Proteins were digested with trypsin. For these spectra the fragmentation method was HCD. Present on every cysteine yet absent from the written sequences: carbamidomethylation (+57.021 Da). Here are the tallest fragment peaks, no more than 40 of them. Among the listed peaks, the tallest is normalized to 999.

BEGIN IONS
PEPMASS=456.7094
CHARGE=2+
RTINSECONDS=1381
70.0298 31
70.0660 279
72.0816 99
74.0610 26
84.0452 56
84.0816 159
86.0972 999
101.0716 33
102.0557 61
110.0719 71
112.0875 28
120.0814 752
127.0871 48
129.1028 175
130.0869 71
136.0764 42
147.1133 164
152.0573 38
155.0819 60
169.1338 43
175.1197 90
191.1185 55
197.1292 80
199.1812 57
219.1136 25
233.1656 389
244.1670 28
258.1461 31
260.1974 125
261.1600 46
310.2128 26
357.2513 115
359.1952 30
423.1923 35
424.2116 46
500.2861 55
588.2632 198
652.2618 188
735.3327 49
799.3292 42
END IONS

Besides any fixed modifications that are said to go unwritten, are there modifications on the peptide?
Reportable modification: yes; oxidation on M6.

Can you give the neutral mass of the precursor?
The neutral mass is 911.404 Da, from (m/z − 1.00728) × 2.

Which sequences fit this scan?
LFGGDM[Oxidation]EK
Certainty: almost certain

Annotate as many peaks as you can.
E-H2O immonium 84.0452, K-NH3 immonium 84.0816, L/I immonium 86.0972, E immonium 102.0557, F immonium 120.0814, y1-H2O 129.1028, y1-NH3 130.0869, y1 147.1133, a2 233.1656, y2-H2O 258.1461, b2 261.1600, y3-CH4SO 359.1952, y3 423.1923, y6-CH4SO 588.2632, y6 652.2618, y7-CH4SO 735.3327, y7 799.3292

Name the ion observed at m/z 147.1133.
The peak at m/z 147.1133 is the ion y1, which here means the last residue (K), charge 1+.

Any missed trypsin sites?
There are none.

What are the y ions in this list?
y1, y3, y6 and y7.